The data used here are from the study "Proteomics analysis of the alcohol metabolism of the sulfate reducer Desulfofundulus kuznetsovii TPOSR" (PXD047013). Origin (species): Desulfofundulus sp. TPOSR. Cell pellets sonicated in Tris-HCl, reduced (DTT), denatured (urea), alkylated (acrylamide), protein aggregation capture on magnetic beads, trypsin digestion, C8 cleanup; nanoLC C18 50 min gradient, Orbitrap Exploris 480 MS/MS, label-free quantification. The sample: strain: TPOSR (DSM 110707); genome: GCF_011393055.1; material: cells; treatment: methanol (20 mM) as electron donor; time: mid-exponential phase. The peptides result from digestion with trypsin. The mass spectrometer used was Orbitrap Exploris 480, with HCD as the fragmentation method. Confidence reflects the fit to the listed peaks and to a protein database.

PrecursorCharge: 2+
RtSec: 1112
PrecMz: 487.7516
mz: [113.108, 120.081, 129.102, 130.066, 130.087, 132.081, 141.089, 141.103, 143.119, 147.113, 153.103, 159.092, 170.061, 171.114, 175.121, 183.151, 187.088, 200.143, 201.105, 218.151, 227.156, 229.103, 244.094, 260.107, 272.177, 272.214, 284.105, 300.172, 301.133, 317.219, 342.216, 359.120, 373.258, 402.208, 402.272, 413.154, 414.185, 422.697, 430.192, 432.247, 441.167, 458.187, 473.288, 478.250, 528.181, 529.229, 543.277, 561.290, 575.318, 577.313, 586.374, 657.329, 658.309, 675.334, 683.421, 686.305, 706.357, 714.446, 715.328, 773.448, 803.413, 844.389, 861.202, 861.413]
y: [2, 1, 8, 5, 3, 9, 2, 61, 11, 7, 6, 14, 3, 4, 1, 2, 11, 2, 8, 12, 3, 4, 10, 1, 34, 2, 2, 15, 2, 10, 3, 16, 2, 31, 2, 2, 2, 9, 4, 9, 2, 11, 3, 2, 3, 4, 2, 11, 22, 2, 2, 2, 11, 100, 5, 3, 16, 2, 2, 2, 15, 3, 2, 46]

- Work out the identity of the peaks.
  147.113 = y1 | 218.151 = y2 | 317.219 = y3 | 432.247 = y4 | 561.290 = y5 | 675.334 = y6 | 861.413 = y7 | 300.172 = b2 | 129.102 = y1-H2O | 130.087 = y1-NH3 | 543.277 = y5-H2O | 657.329 = y6-H2O | 658.309 = y6-NH3 | 844.389 = y7-NH3 | 422.697 = y7-NH3 2+ | 272.177 = a2 | 143.119 = internal VA-CO | 171.114 = internal VA | 244.094 = internal NE | 301.133 = internal WN | 359.120 = internal NED | 458.187 = internal NEDV | 159.092 = imm. W

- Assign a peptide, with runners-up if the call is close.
  LWNEDVAK
Confidence: almost certain, 99%

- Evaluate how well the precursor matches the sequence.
  That is an error of +1.8 ppm, since the calculated m/z is 487.7507.

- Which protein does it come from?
  TusE/DsrC/DsvC family sulfur relay protein (tusE, A0A6N7IRJ8, Desulfofundulus thermobenzoicus), residues 24 to 31; it is shared, with other genes numbering 1.

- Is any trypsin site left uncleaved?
  It has none.

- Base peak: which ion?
  That's y6 at m/z 675.334, in other words the last 6 residues (NEDVAK), charge 1+.